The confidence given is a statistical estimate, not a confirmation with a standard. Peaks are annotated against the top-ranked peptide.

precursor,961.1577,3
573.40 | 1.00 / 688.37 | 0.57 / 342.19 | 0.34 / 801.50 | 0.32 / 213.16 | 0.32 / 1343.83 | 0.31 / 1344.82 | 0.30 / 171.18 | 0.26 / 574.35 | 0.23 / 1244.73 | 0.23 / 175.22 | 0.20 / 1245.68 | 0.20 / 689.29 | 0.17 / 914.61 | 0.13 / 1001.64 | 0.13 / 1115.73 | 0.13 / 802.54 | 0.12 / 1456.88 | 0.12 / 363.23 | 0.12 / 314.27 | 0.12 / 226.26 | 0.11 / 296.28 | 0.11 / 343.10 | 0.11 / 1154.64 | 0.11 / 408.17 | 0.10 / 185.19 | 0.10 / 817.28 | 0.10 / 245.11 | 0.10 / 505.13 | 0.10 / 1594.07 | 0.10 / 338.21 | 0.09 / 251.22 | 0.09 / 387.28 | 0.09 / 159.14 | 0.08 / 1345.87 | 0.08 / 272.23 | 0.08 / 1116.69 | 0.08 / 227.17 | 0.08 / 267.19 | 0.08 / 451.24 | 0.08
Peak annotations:
175.22,y1 +R
387.28,y3 +VI
573.40,y5 +GE
688.37,y6 +N[Deamidated]
801.50,y7 +L
914.61,y8 +L
1001.64,y9 +S
1115.73,y10 +N
1244.73,y11 +E
1343.83,y12 +V
1456.88,y13 +I
1594.07,y14 +H
171.18,b2 +LG
272.23,b3 +T
185.19,b4^2 or y3-18^2
574.35,y5 13C
689.29,y6 13C
802.54,y7 13C
1116.69,y10 13C
1245.68,y11 13C
1344.82,y12 13C
Rank 1: LGTPDEYAQLAEHIVENSLLN[Deamidated]GEVIR - good, 95%
Modifications: deamidation on N21 | Chemical formula: C126H201N33O44 | Theoretical neutral mass: 2880.4505 Da | Mass error: +0.3 ppm | Bonds covered: 14 of 25 | Protein: 3-hydroxyacyl-CoA dehydrogenase type-2 (725274, A0A7M7G1R7) | Organism: Apis mellifera | Measured neutral mass: 2880.451 Da

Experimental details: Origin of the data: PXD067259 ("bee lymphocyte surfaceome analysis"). The sample originates from Apis mellifera. Sample details: material: hemocytes; extract: cell-surface tryptic shaving peptides. The digest was prepared with trypsin. Instrument: Orbitrap Exploris 240 (fragmentation by HCD). Expect fragment mass errors of up to 0.5 m/z.